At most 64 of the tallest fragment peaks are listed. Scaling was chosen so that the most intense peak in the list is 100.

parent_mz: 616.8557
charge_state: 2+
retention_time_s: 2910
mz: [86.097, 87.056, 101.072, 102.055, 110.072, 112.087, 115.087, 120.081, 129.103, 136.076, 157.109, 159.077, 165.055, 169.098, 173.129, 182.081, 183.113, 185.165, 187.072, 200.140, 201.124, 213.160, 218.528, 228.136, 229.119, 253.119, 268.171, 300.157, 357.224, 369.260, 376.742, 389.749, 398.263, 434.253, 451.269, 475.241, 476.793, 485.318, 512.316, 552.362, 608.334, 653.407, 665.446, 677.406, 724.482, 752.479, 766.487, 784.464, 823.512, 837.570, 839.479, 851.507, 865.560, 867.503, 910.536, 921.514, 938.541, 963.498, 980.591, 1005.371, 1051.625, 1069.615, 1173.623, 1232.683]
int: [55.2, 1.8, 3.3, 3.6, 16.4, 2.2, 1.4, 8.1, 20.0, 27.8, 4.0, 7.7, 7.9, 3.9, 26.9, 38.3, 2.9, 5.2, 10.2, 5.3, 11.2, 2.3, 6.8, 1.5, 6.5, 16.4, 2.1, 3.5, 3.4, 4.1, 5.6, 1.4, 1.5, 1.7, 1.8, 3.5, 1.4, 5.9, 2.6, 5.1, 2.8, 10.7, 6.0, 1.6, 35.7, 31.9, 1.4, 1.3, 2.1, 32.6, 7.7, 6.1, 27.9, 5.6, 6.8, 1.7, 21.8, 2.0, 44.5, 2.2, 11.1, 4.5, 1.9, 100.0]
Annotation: 182.081 is y1 +Y; 253.119 is y2 +A; 201.124 is b2 +TV; 357.224 is b3 +R; 485.318 is b4 +K; 653.407 is b6 +PA; 752.479 is b7 +V; 376.742 is b7 2+; 865.560 is b8 +I; 980.591 is b9 +D; 1051.625 is b10 +A; 183.113 is b2-H2O; 173.129 is a2; 724.482 is a7; 837.570 is a8; 608.334 is parent-NH3 2+; 159.077 is int(DA-CO); 169.098 is int(PA); 185.165 is int(VI-CO); 187.072 is int(DA); 213.160 is int(VI); 229.119 is int(ID); 300.157 is int(IDA); 86.097 is immonium L/I; 112.087 is immonium R-NH3; 136.076 is immonium Y
Top candidate: TVRKPAVIDAY
Match probability: 99%
Modifications: none; Molecular formula: C56H93N15O16; Calculated monoisotopic mass: 1231.6925 Da; Mass error: +3.5 ppm; Matched intensity: 61%; Bonds covered: 8 of 10; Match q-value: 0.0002; Precursor neutral mass: 1231.697 Da; Residues whose order the peaks leave open: T1-V2, P5-A6

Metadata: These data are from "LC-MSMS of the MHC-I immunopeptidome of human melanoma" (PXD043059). The material is from Homo sapiens. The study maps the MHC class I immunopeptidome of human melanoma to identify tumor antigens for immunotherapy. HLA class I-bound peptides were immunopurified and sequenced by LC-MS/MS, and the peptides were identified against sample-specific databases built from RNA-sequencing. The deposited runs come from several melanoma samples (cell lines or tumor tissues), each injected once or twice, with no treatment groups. Experimental condition: extract: MHC class I immunoprecipitated peptides. These peptides were analyzed without prior protease digestion. Spectrometer: orbitrap.